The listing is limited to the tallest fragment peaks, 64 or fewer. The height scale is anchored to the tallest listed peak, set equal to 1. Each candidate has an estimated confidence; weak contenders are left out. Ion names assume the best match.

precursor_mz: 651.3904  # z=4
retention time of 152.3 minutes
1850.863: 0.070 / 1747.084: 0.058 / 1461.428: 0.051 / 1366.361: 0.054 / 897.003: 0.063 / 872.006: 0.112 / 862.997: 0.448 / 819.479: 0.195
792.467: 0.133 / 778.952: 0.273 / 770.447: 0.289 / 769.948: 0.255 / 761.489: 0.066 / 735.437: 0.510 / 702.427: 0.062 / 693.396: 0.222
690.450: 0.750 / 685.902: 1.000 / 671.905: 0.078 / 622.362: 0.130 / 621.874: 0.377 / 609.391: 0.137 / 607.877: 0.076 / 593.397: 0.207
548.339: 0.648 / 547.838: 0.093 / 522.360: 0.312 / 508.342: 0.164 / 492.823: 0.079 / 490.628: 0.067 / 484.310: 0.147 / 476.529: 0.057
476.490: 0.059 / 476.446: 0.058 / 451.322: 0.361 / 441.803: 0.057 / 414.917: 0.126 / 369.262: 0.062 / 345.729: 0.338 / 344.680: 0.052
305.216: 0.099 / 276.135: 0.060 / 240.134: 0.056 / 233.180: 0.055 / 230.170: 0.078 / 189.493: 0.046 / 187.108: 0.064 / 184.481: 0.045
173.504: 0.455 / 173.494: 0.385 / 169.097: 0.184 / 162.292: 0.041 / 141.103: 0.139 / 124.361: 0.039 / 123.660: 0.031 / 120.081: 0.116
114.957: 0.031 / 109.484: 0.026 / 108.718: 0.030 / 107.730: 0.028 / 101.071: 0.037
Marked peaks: 451.322 [y(1) +K[+304.2071]], 522.360 [y(2) +A], 593.397 [y(3) +A], 690.450 [y(4) +P], 345.729 [y(4)^2], 761.489 [y(5) +A], 369.262 [b(1)^2 +[+304.2071]-K[+304.2071]], 484.310 [b(3)^2 +TE], 548.339 [b(4)^2 +Q], 621.874 [b(5)^2 +F], 685.902 [b(6)^2 +Q], 735.437 [b(7)^2 +V], 778.952 [b(8)^2 +S], 872.006 [b(10)^2 +VS], 607.877 [y(10)-H2O^2], 671.905 [y(11)-H2O^2], 769.948 [b(8)-H2O^2], 770.447 [b(8)-NH3^2], 819.479 [b(9)-H2O^2], 862.997 [b(10)-H2O^2], 141.103 [int. AP-CO], 169.097 [int. AP], 187.108 [int. VS], 240.134 [int. APA], 276.135 [int. QF], 101.071 [immonium Q], 120.081 [immonium F], 305.216 [tag ion]
Best hit: [+304.2071]-K[+304.2071]TEQFQVSVSVAPAAK[+304.2071] 99%
Modified residues: a TMTpro tag on the N-terminus, a TMTpro tag on K1 and a TMTpro tag on K16; Elemental formula: C99[13C]21H199N23[15N]6O33; Calculated monoisotopic mass: 2601.5312 Da; Backbone bonds with an ion: 13 of 15; Source protein: Inter-alpha-trypsin inhibitor heavy chain H4 (ITIH4, Q3T052); Residues: 125-140; Residues the ladder does not order: T2-E3, V9-S10
Looks chimeric with: [+304.2071]-SMVAVMDSDTTGK[+304.2071], charge 3, m/z 650.68; its peaks: 508.342 [y(2)], 609.391 [y(3)], 622.362 [b(3)], 693.396 [b(4)], 792.467 [b(5)]

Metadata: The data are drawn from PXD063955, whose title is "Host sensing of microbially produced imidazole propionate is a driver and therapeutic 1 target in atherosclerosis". The sample was sourced from Mus musculus. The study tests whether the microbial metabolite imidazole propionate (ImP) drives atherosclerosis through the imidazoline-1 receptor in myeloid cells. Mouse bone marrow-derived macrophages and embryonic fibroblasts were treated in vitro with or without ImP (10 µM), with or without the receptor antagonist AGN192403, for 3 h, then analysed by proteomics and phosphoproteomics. Proteolysis: trypsin. Note that the data were acquired on Orbitrap Fusion with HCD fragmentation.